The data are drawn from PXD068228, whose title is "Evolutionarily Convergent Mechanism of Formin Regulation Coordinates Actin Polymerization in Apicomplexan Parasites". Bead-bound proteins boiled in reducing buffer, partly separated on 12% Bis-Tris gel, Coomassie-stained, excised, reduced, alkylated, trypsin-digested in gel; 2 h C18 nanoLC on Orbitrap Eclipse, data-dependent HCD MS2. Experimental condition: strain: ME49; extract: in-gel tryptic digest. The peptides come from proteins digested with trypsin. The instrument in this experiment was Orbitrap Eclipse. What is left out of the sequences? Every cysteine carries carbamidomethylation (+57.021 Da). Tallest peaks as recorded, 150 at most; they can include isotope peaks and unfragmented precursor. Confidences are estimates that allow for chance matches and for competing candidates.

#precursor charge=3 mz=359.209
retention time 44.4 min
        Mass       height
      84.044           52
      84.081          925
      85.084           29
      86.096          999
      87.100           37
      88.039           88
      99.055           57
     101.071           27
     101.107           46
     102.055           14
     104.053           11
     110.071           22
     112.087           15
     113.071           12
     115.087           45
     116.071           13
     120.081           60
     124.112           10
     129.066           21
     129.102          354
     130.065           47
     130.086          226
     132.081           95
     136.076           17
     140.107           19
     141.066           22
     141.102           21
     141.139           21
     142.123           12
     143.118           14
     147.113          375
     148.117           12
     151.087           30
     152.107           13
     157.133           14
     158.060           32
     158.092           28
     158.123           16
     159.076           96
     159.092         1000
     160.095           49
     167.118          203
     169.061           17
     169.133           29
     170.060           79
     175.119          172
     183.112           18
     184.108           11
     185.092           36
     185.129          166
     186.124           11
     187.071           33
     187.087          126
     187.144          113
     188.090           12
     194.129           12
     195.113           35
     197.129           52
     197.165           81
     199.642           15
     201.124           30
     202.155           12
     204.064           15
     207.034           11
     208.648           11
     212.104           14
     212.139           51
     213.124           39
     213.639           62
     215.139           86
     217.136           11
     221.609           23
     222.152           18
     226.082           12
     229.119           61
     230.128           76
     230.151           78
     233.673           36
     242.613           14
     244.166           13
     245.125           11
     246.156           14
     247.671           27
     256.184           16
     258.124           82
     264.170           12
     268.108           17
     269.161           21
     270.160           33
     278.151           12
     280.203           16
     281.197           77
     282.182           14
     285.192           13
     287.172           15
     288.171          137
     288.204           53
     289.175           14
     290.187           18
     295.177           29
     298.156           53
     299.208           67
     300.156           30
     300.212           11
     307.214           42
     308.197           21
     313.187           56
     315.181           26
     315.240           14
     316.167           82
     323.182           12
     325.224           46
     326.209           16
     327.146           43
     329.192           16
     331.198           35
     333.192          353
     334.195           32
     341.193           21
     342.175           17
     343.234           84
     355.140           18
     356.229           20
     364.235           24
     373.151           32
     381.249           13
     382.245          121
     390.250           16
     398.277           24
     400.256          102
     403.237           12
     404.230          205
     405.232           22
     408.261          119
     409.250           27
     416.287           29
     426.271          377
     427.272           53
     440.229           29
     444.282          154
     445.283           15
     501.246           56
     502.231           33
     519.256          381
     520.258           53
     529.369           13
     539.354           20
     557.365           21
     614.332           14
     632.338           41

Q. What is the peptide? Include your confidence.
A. KTLTLDAWK
Confidence in the match: 0.99
Other candidates: none found

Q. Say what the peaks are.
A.
- K-NH3 immonium, 84.081
- K-NH3 immonium M+1, 85.084
- L/I immonium, 86.096
- L/I immonium M+1, 87.100
- D immonium, 88.039
- a1+, 101.107
- y1-H2O+, 129.102
- y1-NH3+, 130.086
- y1+, 147.113
- y1+ M+1, 148.117
- internal DA-CO, 159.076
- W immonium, 159.092
- W immonium M+1, 160.095
- internal DA, 187.071
- internal TL-CO, 187.144
- internal TL-H2O, 197.129
- internal LD-CO, 201.124
- a2+, 202.155
- b2-H2O+, 212.139
- b2-NH3+, 213.124
- b4-H2O++, 213.639
- internal TL, 215.139
- internal LD, 229.119
- internal AW-CO, 230.128
- b2+, 230.151
- internal AW, 258.124
- internal LDA, 300.156
- y2-H2O+, 315.181
- a3+, 315.240
- y2-NH3+, 316.167
- b3-H2O+, 325.224
- b3-NH3+, 326.209
- y2+, 333.192
- y2+ M+1, 334.195
- b3+, 343.234
- internal DAW, 373.151
- y3+, 404.230
- y3+ M+1, 405.232
- a4+, 416.287
- b4-H2O+, 426.271
- b4-H2O+ M+1, 427.272
- b4+, 444.282
- b4+ M+1, 445.283
- y4-H2O+, 501.246
- y4-NH3+, 502.231
- y4+, 519.256
- y4+ M+1, 520.258
- a5+, 529.369
- b5-H2O+, 539.354
- b5+, 557.365
- y5-H2O+, 614.332
- y5+, 632.338

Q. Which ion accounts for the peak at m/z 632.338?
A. m/z 632.338 corresponds to y5+, i.e. the last 5 residues (LDAWK), charge 1+.